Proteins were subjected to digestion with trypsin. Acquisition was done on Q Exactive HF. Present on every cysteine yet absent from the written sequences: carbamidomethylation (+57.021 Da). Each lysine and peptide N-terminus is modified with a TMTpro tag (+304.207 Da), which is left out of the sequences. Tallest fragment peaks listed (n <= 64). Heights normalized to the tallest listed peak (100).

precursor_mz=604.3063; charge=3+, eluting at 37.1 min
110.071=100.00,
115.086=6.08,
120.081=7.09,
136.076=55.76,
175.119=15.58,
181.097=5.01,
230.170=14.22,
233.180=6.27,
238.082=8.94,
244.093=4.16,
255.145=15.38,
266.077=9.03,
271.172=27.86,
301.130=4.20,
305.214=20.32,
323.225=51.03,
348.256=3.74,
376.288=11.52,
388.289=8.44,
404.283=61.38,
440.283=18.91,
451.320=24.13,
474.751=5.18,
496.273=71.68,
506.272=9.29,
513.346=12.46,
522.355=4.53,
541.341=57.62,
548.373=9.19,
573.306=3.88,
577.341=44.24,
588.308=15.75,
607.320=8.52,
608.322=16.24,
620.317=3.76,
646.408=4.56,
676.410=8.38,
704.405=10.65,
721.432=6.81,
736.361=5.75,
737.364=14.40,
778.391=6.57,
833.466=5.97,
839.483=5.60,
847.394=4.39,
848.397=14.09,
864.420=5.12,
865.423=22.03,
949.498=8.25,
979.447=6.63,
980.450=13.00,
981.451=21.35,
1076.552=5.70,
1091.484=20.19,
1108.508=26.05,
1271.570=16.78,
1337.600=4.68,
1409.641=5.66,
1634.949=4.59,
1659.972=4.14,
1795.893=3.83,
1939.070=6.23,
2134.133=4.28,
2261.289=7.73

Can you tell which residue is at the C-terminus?
R, that is, arginine.

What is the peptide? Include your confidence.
{"VHYQDQETSFPR": "near certain, 99%"}

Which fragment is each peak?
H immonium at 110.071, b1 at 404.283, b2 at 541.341, Y immonium at 136.076, b2²⁺ at 271.172, intact tag at 305.214, y1 at 175.119, y2-NH3 at 255.145, a2 at 513.346, a1 at 376.288, b3 at 704.405, y4 at 506.272, y5 at 607.320, a3 at 676.410, F immonium at 120.081, y8 at 979.447, y6 at 736.361, y7 at 864.420, y7-NH3 at 847.394, int(HY) at 301.130, int(QD) at 244.093

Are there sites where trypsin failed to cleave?
Zero.

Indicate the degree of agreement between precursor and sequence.
Taking 604.3063 as the calculated m/z, the error equals 0.0 ppm.

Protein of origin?
Diacylglycerol kinase iota (Dgki, F1MAB7), residues 783 to 794; it is shared, with other genes numbering 1.

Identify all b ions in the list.
b1, b2 and b3.